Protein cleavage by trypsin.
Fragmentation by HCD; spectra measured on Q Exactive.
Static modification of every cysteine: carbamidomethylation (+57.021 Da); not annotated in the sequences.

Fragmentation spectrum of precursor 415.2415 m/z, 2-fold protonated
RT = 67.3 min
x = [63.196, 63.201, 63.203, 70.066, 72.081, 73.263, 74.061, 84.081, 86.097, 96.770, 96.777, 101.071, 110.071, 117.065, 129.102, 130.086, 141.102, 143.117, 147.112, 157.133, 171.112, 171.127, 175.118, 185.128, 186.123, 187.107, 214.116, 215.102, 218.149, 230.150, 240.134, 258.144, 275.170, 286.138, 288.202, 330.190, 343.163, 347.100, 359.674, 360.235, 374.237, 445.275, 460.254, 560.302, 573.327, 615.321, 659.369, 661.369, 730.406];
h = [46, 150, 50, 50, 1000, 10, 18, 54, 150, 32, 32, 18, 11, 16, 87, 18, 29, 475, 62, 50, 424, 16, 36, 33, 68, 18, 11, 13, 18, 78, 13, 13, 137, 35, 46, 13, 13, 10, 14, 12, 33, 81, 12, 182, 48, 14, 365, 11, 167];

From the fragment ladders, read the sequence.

The precursor ion at m/z 415.2415 carries charge 2+, so its neutral mass is 828.468 Da.

Reading from the C-terminal end, the y series starts at water plus a proton (19.018):
y1 147.112: +128.094 = K
y2 218.149: +71.037 = A
y3 275.170: +57.021 = G
y4 374.237: +99.067 = V
y5 445.275: +71.038 = A
y6 560.302: +115.027 = D
y7 659.369: +99.067 = V
y8 730.406: +71.037 = A
Beyond the last y ion, up to the whole peptide (MH+): 99.07 = V

Sequence matched: VAVDAVGAK (theoretical mass 828.471 Da).

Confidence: very strong, 99%
Peak labels: 72.081 imm(V); 84.081 imm(K-NH3); 129.102 y1-H2O+; 130.086 y1-NH3+; 143.117 a2+; 147.112 y1+; 171.112 b2+; 187.107 internal-VD-CO; 215.102 internal-VD; 218.149 y2+; 258.144 y3-NH3+; 275.170 y3+; 286.138 internal-AVD; 330.190 y7++; 343.163 internal-DAVG; 374.237 y4+; 445.275 y5+; 560.302 y6+; 659.369 y7+; 730.406 y8+